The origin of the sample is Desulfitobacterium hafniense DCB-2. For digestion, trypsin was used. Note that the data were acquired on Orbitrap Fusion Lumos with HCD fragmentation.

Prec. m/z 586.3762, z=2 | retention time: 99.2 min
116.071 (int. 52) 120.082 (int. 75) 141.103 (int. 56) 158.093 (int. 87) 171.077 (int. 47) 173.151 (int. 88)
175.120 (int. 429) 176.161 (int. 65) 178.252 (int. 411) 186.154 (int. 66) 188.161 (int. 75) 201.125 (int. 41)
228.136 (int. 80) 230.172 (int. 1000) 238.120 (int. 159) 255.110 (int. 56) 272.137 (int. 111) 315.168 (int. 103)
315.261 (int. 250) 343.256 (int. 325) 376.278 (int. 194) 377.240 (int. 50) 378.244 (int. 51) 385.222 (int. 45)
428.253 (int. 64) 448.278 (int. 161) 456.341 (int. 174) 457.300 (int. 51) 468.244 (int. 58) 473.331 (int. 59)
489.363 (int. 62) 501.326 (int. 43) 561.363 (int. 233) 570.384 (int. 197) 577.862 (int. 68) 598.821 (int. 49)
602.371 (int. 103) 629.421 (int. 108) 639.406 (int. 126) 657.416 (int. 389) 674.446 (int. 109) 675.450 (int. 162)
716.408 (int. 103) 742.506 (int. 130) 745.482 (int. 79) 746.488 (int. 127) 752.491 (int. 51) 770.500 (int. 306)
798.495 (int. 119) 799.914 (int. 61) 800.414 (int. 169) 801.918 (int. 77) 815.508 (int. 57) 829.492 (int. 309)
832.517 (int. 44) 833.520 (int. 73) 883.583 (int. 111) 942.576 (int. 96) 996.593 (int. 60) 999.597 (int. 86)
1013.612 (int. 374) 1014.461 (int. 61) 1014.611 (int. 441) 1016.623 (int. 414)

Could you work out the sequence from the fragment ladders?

The neutral mass calculated from the precursor m/z 586.3762 and charge 2+ is 1170.738 Da.

y series from the C-terminal end, starting value H2O + H+ (19.018):
y1 175.120: +156.102 = R
y 602.371: +427.251 = a gap, left open
y 716.408: +114.037 = N
y 829.492: +113.084 = L/I
The last y ion falls 342.25 short of MH+, which corresponds to L/I with the terminal +229.16

b ladder as read from the N-terminus, with a proton (1.007) as the base:
b1 343.256: +342.249 = L/I with the terminal +229.16
b2 456.341: +113.085 = L/I
b3 570.384: +114.043 = N
b4 657.416: +87.032 = S
b5 770.500: +113.084 = L/I
b6 883.583: +113.083 = L/I
How far from the last b ion to MH+ minus water? 270.15 = a gap consistent with N + R

Given the precursor mass, the b ion at 883.583 and the y ion at 175.120 break bonds that are 114.05 apart: N

The peptide [+229.1629]-ILNSLLNR is the match, with a theoretical mass of 1170.729 Da. Telling L from I takes more than these masses.

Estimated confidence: confident, 99%
Assignments:
mz,ion
158.093,y1-17
175.120,y1
230.172,cleaved tag
272.137,y2-17
315.168,internal LNS
315.261,a1
343.256,b1
385.222,y3-17
428.253,internal LNSL
456.341,b2
570.384,b3
577.862,p-17^2
602.371,y5
629.421,a4
639.406,b4-18
657.416,b4
716.408,y6
742.506,a5
752.491,b5-18
770.500,b5
829.492,y7
883.583,b6